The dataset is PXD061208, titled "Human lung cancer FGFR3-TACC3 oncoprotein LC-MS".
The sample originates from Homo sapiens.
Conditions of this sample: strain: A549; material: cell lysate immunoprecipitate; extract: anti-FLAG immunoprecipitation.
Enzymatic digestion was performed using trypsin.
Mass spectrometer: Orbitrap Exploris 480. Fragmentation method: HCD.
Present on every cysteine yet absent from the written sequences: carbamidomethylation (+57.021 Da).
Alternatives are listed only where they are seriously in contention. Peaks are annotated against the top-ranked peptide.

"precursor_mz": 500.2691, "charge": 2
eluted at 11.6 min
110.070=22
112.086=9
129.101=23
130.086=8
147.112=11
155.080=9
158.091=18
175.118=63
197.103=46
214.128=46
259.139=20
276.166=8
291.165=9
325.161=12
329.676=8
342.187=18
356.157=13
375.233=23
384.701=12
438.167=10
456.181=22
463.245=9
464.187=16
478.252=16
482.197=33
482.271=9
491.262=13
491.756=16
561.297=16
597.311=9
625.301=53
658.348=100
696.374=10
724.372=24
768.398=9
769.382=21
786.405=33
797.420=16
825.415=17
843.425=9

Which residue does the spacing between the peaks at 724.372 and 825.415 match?
gap=101.043; residue=threonine (T); residue mass=101.048

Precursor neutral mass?
998.524 Da, which is the difference m/z − 1.00728 multiplied by 2.

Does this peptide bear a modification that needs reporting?
The answer is no.

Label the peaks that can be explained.
immonium R-NH3 112.086 | internal PG 155.080 | y1-NH3 158.091 | y1 175.118 | b2-NH3 197.103 | b2 214.128 | y2-NH3 259.139 | y2 276.166 | b3-NH3 325.161 | y6++ 329.676 | b3 342.187 | y3 375.233 | y7-H2O++ 384.701 | y8-NH3++ 463.245 | b5-H2O 478.252 | p-H2O++ 491.262 | p-NH3++ 491.756 | y5 561.297 | a6 597.311 | b6 625.301 | y6 658.348 | a7 696.374 | b7 724.372 | y7-H2O 768.398 | y7-NH3 769.382 | y7 786.405 | a8 797.420 | b8 825.415

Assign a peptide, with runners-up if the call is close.
GRQPGEVTR - 0.99

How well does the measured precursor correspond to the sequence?
Calculation gives m/z 500.2701, hence an error of -2.1 ppm.

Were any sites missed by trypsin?
Missed sites: 1, after R2.

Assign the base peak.
The ion at m/z 658.348 is y6, corresponding to the last 6 residues (PGEVTR), charge 1+.